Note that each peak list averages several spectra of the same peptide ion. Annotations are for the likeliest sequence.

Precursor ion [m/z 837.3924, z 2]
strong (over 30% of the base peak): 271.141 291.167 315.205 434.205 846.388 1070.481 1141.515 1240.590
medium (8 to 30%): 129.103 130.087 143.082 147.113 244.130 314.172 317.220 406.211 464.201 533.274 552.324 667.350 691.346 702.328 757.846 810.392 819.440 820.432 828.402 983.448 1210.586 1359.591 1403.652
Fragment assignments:
147.113,y(1)+ +K
315.205,y(3)+ +PA
464.201,y(4)+ +C(+45.99)
846.388,y(8)+
983.448,y(9)+ +H
1070.481,y(10)+ +S
1141.515,y(11)+ +A
1240.590,y(12)+ +V
1403.652,y(13)+ +Y
702.328,y(13)++
143.082,b(2)+ +AA
271.141,b(3)+ +Q
434.205,b(4)+ +Y
533.274,b(5)+ +V
691.346,b(7)+ +AS
828.402,b(8)+ +H
1210.586,b(12)+
1359.591,b(13)+ +C(+45.99)
129.103,y(1)-H2O+
130.087,y(1)-NH3+
757.846,y(14)-NH3++
810.392,b(8)-H2O+
406.211,a(4)+
Candidates:
- AAQYVASHPGEVC(+45.99)PAK (0.99)
PTMs: methylthio (MMTS) blocking on C13
Chemical formula: C72H112N20O22S2
Monoisotopic mass: 1672.7701 Da
Bonds covered: 10 of 15
Protein's organism: Escherichia coli
Order not shown by the fragments: P9-V12, P14-A15

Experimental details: The biological material was derived from Escherichia coli. How were the ions fragmented? By HCD.